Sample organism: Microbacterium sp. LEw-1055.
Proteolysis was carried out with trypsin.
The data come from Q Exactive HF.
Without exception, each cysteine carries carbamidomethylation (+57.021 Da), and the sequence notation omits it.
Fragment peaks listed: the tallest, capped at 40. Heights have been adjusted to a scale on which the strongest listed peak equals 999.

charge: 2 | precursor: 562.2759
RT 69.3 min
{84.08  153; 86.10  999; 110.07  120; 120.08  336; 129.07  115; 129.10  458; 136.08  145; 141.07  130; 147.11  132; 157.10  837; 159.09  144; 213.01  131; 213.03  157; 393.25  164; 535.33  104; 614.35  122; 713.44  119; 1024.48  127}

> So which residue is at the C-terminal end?
The residue is lysine (K).

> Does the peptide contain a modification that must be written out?
No modification to report.

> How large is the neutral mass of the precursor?
The value is 1122.537 Da, the product of (m/z − 1.00728) and 2.

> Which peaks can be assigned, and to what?
Imm-K-NH3	84.08
Imm-F	120.08
internal GA	129.07
a2	129.10
y1	147.11
b2	157.10
y3	393.25
y5	535.33
y10	1024.48

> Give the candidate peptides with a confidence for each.
VGADDMAAFVK - secure, 99%

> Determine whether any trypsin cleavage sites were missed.
Zero.

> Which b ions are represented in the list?
b2.

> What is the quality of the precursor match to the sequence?
The calculated value is m/z 562.2762, and the resulting error is -0.6 ppm.

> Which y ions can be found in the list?
y1, y3, y5 and y10.